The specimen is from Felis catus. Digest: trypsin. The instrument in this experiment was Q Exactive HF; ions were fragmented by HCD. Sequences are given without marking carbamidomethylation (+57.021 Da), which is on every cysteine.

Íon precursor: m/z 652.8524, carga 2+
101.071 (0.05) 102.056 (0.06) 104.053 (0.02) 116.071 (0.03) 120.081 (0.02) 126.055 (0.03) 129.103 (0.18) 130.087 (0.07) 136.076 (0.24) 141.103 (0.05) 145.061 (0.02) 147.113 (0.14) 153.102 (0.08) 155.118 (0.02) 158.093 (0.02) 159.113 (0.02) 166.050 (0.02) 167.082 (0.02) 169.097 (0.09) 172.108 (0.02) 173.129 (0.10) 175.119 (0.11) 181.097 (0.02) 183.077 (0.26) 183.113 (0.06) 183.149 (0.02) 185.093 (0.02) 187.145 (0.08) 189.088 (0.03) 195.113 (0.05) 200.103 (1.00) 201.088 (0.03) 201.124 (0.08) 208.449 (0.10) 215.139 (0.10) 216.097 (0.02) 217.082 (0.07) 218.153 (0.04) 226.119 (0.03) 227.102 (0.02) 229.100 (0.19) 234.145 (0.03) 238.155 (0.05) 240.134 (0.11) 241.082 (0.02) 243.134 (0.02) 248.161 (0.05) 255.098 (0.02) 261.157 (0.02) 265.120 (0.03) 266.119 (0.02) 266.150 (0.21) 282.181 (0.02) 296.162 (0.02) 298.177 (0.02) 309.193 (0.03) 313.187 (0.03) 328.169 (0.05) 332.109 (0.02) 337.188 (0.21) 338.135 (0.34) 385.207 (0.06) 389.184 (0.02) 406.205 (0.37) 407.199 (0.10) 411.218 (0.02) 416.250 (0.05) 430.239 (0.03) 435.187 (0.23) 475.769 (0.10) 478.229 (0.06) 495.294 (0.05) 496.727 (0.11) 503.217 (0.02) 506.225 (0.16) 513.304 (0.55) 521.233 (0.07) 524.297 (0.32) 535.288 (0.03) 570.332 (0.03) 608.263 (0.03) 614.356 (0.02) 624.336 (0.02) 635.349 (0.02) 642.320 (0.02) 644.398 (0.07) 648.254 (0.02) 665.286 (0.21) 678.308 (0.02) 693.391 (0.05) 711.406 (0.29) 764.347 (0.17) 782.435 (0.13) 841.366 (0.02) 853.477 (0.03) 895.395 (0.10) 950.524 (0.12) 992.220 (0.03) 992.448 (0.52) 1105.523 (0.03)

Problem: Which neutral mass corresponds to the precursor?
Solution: It comes to 1303.690 Da, via (m/z − 1.00728) × 2.

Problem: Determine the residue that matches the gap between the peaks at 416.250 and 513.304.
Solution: For a gap of 97.054, the match is proline (P), with residue mass 97.053.

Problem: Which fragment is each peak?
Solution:
147.11,y1 +K
218.15,y2 +A
416.25,y4 +PT
513.30,y5 +P
614.36,y6 +T
711.41,y7 +P
782.44,y8 +A
853.48,y9 +A
950.52,y10 +P
475.77,y10^2
524.30,y11^2 +P
129.10,y1-H2O
130.09,y1-NH3
201.12,y2-NH3
495.29,y5-H2O
693.39,y7-H2O
241.08,b2-NH3
338.14,b3-NH3
435.19,b4-NH3
506.23,b5-NH3
101.07,a1
240.13,PAA internal
266.15,PPA internal
296.16,PTP internal
337.19,PPAA internal
535.29,PPAAPT internal
102.06,E immonium

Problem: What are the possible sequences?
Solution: QEPPAAPTPPTAK
Confidence: near certain
Lower-ranked matches: n/a

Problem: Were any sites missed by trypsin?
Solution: Zero.

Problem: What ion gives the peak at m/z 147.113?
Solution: It is y1 at m/z 147.113: the last residue (K), charge 1+.